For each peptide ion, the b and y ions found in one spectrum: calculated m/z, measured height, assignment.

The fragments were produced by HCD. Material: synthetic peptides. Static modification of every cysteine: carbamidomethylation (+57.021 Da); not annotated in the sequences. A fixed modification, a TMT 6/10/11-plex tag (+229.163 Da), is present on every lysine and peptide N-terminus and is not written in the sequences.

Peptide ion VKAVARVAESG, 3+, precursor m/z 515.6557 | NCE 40
163.071 : 76 = y2+
292.114 : 7 = y3+
329.239 : 38 = b1+
343.752 : 45 = b2++
379.270 : 52 = b3++
428.805 : 100 = b4++
464.323 : 66 = b5++
608.864 : 79 = y10++
689.358 : 24 = y7+
691.948 : 10 = b9++
788.426 : 21 = y8+
859.463 : 41 = y9+
1216.721 : 7 = y10+

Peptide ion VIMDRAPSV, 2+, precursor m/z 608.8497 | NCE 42
205.118 : 25 = y2+
302.171 : 78 = y3+
329.239 : 100 = b1+
373.208 : 11 = y4+
422.749 : 100 = b5++
442.323 : 85 = b2+
458.268 : 11 = b6++
506.794 : 4 = b7++
529.309 : 81 = y5+
550.310 : 15 = b8++
573.363 : 46 = b3+
644.336 : 11 = y6+
688.390 : 85 = b4+
775.377 : 19 = y7+
844.491 : 3 = b5+
888.461 : 54 = y8+

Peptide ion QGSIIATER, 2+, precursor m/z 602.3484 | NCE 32
175.119 : 100 = y1+
304.162 : 7 = y2+
358.229 : 43 = b1+
405.209 : 4 = y3+
415.250 : 7 = b2+
476.246 : 10 = y4+
502.282 : 15 = b3+
589.330 : 8 = y5+
615.366 : 51 = b4+
702.414 : 7 = y6+
728.450 : 55 = b5+
789.446 : 11 = y7+
799.488 : 50 = b6+
846.468 : 69 = y8+
900.535 : 24 = b7+
1029.578 : 54 = b8+

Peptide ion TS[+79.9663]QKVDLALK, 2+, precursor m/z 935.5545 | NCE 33
331.218 : 14 = b1+
376.276 : 71 = y1+
489.360 : 31 = y2+
498.216 : 12 = b2+
560.397 : 23 = y3+
599.318 : 9 = b6++
626.275 : 7 = b3+
673.481 : 100 = y4+
686.950 : 34 = y8++
691.378 : 9 = b8++
747.920 : 9 = b9++
770.449 : 7 = y9++
788.508 : 27 = y5+
887.576 : 30 = y6+
983.533 : 10 = b4+
1082.601 : 8 = b5+
1197.628 : 18 = b6+

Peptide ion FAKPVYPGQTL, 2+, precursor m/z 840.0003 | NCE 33
132.102 : 2 = y1+
233.150 : 7 = y2+
361.208 : 2 = y3+
377.239 : 9 = b1+
448.276 : 7 = b2+
501.331 : 34 = b5++
515.282 : 53 = y5+
582.863 : 100 = b6++
631.389 : 5 = b7++
659.900 : 18 = b8++
678.346 : 15 = y6+
723.929 : 62 = b9++
774.453 : 31 = b10++
805.534 : 32 = b3+
874.467 : 7 = y8+
902.586 : 2 = b4+
1001.655 : 19 = b5+
1164.718 : 35 = b6+
1231.725 : 2 = y9+
1302.762 : 2 = y10+
1318.792 : 2 = b8+
1446.851 : 2 = b9+